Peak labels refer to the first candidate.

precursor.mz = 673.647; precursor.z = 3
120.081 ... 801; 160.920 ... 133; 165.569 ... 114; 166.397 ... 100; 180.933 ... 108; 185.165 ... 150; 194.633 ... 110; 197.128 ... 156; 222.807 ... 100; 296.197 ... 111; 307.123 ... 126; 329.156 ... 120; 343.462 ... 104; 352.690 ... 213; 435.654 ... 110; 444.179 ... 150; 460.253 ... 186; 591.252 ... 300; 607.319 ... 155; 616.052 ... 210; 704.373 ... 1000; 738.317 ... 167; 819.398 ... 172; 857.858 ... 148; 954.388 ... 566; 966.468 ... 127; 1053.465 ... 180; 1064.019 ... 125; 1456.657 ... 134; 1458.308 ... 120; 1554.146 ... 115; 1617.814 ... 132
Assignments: 120.081 -> imm F | 329.156 -> b3+ | 352.690 -> y6++ | 444.179 -> b4+ | 460.253 -> y4+ | 591.252 -> b5+ | 607.319 -> y5+ | 704.373 -> y6+ | 738.317 -> b6+ | 819.398 -> y7+ | 954.388 -> b8+ | 966.468 -> y8+ | 1053.465 -> b9+
Plausible peptides:
- RGDDFFTDVFDPFSPTR (99%)
Modified residues: none; Elemental formula: C92H127N23O29; Calculated mass: 2017.9170 Da; Explained intensity: 63%; Cleavages seen: 10 of 16; Organism: Brassica napus; Residues the ladder does not order: R1-D3, T7-D8, S14-R17

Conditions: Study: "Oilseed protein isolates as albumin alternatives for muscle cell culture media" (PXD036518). Sample details: organism: Brassica napus; material: rapeseed protein isolate; extract: alkaline extraction, acid precipitation, soluble at pH 7.2, ultrafiltration 3 kDa. Cleavage enzyme: trypsin. Fragmentation: HCD; instrument: Orbitrap Exploris 480.